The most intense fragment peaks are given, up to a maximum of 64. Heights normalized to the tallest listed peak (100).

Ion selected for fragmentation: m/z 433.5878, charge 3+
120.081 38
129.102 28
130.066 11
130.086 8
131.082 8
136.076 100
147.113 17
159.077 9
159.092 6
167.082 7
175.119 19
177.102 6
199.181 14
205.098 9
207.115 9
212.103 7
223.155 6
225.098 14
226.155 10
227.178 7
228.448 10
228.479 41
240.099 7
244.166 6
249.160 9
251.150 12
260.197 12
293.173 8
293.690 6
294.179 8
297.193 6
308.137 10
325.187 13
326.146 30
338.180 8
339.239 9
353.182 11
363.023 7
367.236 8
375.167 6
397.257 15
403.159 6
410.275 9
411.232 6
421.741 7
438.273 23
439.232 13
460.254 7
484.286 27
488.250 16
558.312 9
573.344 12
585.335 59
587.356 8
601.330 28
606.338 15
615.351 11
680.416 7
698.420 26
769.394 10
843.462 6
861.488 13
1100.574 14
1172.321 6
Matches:
#1 LLS(-18.01)AAYITSHLK [85%]
Modifications: dehydration on S3
Chemical formula: C61H99N15O16
Calculated mass: 1297.7394 Da
Precursor error: +1.7 ppm
Matched intensity: 60%
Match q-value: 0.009
Neutral mass: 1297.742 Da
Order not fixed by the main ion series: S3-A4
What each peak is: 136.076 (Imm-Y), 585.335 (y5+), 326.146 (internal-TSH), 601.330 (b6+), 129.102 (y1-H2O+), 484.286 (y4+), 698.420 (y6+), 438.273 (b5+), 147.113 (y1+), 397.257 (y3+), 199.181 (a2+), 225.098 (internal-SH), 325.187 (internal-LS(-18.01)AA), 439.232 (internal-ITSH), 861.488 (y7+), 573.344 (a6+), 260.197 (y2+), 251.150 (internal-HL), 308.137 (internal-TSH-H2O), 410.275 (a5+), 339.239 (a4+), 367.236 (b4+), 130.086 (y1-NH3+), 293.173 (y5++), 227.178 (b2+), 212.103 (internal-S(-18.01)AA), 680.416 (y6-H2O+), 375.167 (internal-S(-18.01)AAY), 223.155 (internal-HL-CO), 843.462 (y7-H2O+)

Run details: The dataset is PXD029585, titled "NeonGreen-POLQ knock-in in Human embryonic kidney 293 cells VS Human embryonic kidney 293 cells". The sample material stems from Homo sapiens. Protease used: trypsin. The spectra come from Orbitrap Exploris 480, and fragmentation was by HCD.